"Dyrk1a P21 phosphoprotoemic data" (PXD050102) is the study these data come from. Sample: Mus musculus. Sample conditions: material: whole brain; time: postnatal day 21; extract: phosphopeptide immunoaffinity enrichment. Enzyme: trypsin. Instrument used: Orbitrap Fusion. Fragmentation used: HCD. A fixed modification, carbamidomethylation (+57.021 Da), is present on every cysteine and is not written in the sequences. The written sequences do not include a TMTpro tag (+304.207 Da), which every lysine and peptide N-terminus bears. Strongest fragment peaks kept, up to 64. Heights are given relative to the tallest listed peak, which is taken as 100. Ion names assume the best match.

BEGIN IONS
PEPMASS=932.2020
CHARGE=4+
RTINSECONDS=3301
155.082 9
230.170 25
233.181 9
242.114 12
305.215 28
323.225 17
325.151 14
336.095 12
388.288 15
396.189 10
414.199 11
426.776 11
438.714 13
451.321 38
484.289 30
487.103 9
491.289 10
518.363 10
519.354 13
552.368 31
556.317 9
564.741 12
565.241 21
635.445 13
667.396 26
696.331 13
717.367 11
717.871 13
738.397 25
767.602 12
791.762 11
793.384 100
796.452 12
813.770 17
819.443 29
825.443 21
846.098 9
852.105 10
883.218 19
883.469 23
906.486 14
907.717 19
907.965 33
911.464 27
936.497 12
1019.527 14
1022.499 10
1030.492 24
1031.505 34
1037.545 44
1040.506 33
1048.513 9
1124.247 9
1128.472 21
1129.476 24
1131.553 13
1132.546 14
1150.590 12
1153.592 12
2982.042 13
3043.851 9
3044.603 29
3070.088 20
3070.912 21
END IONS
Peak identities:
- y1, 451.321
- y2, 552.368
- y3, 667.396
- y5, 911.464
- y6, 1040.506
- y7, 1153.592
- y6-18, 1022.499
- parent-98^4+, 907.717
- tag ion, 305.215
- parent-98^4+ isotope, 907.965
Leading candidate: KSSSS(ph)VQLMESSESTNTTIEDEDTK
Posterior probability: 20%
Next best: KSSS(ph)SVQLMESSESTNTTIEDEDTK (prob. 15%); KSS(ph)SSVQLMESSESTNTTIEDEDTK (prob. 10%); KSSSSVQLMES(ph)SESTNTTIEDEDTK (prob. 10%)
Precursor neutral mass: 3724.779 Da